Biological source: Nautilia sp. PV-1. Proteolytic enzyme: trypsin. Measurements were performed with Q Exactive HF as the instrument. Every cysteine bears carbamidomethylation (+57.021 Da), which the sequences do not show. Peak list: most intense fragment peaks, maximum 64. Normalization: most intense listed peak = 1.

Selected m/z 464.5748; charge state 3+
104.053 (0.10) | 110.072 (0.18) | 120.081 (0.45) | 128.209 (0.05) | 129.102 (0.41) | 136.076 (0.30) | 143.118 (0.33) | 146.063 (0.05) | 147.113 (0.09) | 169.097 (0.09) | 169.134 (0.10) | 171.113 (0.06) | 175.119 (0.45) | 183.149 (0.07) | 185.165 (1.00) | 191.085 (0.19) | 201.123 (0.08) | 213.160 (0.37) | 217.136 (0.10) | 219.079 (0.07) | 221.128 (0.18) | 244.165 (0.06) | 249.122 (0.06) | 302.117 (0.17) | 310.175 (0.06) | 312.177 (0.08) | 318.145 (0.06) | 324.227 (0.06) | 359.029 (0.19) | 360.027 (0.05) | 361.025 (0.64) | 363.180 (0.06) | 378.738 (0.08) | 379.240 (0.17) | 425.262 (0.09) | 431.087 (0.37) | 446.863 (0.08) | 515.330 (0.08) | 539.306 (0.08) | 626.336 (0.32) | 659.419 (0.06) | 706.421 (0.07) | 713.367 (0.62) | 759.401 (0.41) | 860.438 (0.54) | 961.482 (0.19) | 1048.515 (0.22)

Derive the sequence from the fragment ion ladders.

Precursor at m/z 464.5748 and 3+, hence neutral mass 1390.703 Da.

y ladder (C-terminus first), start = water + proton (19.018):
y1 175.119: +156.101 = R
y2 312.177: +137.058 = H
y3 425.262: +113.085 = L/I
y4 539.306: +114.044 = N
y5 626.336: +87.030 = S
y6 713.367: +87.031 = S
y7 860.438: +147.071 = F
y8 961.482: +101.044 = T
y9 1048.515: +87.033 = S
From the final y ion to the full peptide (MH+): 343.19 = an open gap

Together the steps give <gap 343.19>STFSSNLHR, with each open stretch written as its mass. Each L may be isoleucine.

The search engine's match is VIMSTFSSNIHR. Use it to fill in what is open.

343.19 Da is VIM, whose residues add up to 343.193.
Calculated mass 1390.703 Da; observed 1390.703 Da.

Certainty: very strong
Peak assignments:
175.12 y1
312.18 y2
425.26 y3
539.31 y4
626.34 y5
713.37 y6
860.44 y7
961.48 y8
1048.52 y9
213.16 b2
185.17 a2
191.09 MS-CO internal
219.08 MS internal
221.13 TF-CO internal
249.12 TF internal
104.05 Imm-M
110.07 Imm-H
120.08 Imm-F